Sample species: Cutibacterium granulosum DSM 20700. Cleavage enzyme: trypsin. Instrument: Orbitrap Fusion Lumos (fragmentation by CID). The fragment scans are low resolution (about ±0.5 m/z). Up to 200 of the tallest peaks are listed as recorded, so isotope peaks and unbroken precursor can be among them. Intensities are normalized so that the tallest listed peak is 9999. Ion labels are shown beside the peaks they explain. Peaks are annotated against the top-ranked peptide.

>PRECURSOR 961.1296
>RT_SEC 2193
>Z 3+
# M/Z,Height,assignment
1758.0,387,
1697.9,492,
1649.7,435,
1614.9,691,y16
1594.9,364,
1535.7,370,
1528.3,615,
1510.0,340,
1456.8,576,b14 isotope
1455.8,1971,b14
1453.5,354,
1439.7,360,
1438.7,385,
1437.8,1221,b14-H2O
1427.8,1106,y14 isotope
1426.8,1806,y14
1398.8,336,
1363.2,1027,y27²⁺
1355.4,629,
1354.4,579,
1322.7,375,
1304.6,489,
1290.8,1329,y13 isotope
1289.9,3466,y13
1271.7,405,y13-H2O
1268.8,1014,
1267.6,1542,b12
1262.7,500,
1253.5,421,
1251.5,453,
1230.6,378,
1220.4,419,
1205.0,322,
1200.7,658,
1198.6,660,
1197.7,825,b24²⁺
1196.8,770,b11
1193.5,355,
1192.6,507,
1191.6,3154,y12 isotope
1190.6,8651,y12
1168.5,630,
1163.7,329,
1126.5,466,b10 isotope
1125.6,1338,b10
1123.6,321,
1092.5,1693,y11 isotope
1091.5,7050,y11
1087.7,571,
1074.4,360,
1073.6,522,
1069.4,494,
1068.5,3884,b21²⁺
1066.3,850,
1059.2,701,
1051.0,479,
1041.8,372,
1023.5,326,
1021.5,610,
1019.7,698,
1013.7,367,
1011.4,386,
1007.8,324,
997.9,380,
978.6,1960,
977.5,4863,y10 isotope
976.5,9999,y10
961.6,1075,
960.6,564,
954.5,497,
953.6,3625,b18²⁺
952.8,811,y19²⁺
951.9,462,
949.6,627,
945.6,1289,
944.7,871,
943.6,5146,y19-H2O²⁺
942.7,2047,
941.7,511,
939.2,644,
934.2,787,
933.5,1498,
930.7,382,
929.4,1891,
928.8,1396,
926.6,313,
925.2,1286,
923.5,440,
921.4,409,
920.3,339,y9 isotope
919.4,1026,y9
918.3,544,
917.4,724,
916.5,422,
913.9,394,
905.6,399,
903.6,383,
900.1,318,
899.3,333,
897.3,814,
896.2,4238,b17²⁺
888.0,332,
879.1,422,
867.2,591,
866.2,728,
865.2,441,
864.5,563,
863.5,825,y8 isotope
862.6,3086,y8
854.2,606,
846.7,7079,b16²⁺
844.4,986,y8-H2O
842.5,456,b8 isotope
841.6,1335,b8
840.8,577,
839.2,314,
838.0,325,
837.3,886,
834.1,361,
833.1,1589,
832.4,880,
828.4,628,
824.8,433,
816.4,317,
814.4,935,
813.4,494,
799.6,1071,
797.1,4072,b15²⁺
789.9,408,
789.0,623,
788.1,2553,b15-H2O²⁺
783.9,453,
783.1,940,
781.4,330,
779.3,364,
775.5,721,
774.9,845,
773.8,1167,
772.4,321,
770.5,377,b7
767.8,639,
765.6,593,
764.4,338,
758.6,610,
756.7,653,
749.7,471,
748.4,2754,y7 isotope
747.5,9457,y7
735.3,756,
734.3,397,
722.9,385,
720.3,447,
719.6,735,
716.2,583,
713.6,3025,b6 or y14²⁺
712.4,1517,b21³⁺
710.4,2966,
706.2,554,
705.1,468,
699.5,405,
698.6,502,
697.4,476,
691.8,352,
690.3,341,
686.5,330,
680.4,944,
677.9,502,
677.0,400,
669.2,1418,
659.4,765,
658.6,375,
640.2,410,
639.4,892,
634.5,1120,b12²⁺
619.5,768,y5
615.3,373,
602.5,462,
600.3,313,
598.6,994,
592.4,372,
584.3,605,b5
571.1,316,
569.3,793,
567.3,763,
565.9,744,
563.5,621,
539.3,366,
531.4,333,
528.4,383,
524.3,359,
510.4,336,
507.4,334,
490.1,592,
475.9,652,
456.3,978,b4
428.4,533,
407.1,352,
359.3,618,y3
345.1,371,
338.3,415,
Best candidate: RVAEQEGAHFAASTHVVDGGN(deam)GAMELAR, 98%
Modified residues: deamidation on N21
Elemental formula: C120H189N39O42S
Calculated monoisotopic mass: 2880.3573 Da
Explained intensity: 55%
Bond coverage: 20 of 27
Species: Cutibacterium granulosum
Observed mass: 2880.367 Da